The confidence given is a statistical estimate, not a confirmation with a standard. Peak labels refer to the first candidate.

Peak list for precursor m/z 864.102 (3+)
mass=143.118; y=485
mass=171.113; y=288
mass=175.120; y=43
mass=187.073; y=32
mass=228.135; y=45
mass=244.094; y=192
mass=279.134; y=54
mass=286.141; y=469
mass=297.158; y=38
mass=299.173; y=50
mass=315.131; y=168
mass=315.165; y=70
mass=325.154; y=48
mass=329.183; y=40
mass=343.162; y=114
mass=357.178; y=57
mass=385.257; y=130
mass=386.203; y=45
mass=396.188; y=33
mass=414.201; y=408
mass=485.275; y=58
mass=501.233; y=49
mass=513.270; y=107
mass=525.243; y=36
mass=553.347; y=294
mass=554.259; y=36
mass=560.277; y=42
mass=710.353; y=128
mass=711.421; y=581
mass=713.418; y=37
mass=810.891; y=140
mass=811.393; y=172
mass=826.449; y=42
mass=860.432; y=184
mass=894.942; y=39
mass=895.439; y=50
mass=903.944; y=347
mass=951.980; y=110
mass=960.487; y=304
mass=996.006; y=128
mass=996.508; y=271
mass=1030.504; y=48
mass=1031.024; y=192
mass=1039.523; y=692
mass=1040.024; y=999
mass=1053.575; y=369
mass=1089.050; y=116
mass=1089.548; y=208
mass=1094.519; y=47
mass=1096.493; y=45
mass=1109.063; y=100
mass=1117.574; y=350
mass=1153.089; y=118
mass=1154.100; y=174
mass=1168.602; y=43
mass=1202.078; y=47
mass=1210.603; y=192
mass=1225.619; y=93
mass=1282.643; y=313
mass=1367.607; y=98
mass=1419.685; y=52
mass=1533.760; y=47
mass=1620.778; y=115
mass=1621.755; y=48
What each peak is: 175.120 = y1, 385.257 = y3, 553.347 = y5, 711.421 = y7, 826.449 = y8, 1053.575 = y10, 1168.602 = y11, 1225.619 = y12, 1282.643 = y13, 710.353 = y14++, 1533.760 = y15, 1620.778 = y16, 810.891 = y16++, 860.432 = y17++, 903.944 = y18++, 960.487 = y19++, 996.006 = y20++, 1039.523 = y21++, 1089.050 = y22++, 1117.574 = y23++, 1153.089 = y24++, 1210.603 = y25++, 171.113 = b2, 286.141 = b3, 357.178 = b4, 414.201 = b5, 513.270 = b6, 894.942 = y18-H2O++, 895.439 = y18-NH3++, 951.980 = y19-NH3++, 1030.504 = y21-H2O++, 1109.063 = y23-NH3++, 1202.078 = y25-NH3++, 396.188 = b5-H2O, 1094.519 = b24-H2O++, 143.118 = a2, 329.183 = a4, 386.203 = a5, 485.275 = a6, 187.073 = int(DA), 228.135 = int(NL), 244.094 = int(DAG), 343.162 = int(N(deam)NL), 811.393 = y16++ isotope, 996.508 = y20++ isotope, 1040.024 = y21++ isotope, 1089.548 = y22++ isotope
Peptide candidates:
#1 AVDAGVSAISVSNHGGN(deam)NLDGTPAPIR | very high, 98%
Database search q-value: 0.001
Observed mass: 2589.284 Da
Residues the ladder does not order: A1-V2, N18-L19, G21-T22, P23-A24, P25-I26

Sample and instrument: Digestion was done with trypsin. MS instrument: Q Exactive | fragmentation: HCD.